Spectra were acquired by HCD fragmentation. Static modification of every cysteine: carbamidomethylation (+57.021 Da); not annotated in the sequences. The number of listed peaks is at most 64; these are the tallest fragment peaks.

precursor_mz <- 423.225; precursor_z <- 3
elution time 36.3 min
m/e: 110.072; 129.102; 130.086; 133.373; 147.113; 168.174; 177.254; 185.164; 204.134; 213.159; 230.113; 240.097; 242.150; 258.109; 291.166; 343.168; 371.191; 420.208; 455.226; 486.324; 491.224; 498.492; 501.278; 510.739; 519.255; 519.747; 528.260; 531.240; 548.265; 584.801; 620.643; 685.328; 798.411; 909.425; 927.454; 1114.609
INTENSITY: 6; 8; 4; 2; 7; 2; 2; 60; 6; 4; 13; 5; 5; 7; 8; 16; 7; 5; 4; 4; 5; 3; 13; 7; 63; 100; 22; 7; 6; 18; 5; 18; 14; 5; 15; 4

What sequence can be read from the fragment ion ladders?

From precursor m/z 423.225 and charge 3+, the neutral mass comes to 1266.653 Da.

With water plus a proton (19.018) as the starting point, the y ladder from the C-terminus reads:
y1 147.113: +128.095 = K
y2 204.134: +57.021 = G
y3 291.166: +87.032 = S
y4 420.208: +129.042 = E
y5 548.265: +128.057 = Q
y6 685.328: +137.063 = H
y7 798.411: +113.083 = L/I
y8 927.454: +129.043 = E
From: last y ion; to: whole peptide (MH+); difference: 340.21 = an unresolved gap

The steps fix [340.21 Da]ELHQESGK, where a mass stands for residues that they leave open. I and L are not distinguished.

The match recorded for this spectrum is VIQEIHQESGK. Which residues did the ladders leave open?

VIQ accounts for the 340.21 gap (calc. 340.211).
Calculated mass 1266.657 Da; observed 1266.653 Da.

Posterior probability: 99%
Fragment annotation: 110.072 is imm. H, 129.102 is y1-H2O, 130.086 is y1-NH3, 147.113 is y1, 185.164 is a2, 204.134 is y2, 213.159 is b2, 230.113 is int. QE-CO, 240.097 is int. QE-H2O, 242.150 is int. IQ, 258.109 is int. QE, 291.166 is y3, 343.168 is y6++, 371.191 is int. IQE, 420.208 is y4, 455.226 is y8-H2O++, 519.255 is y9-H2O++, 519.747 is y9-NH3++, 528.260 is y9++, 531.240 is y5-NH3, 548.265 is y5, 584.801 is y10++, 685.328 is y6, 798.411 is y7, 927.454 is y8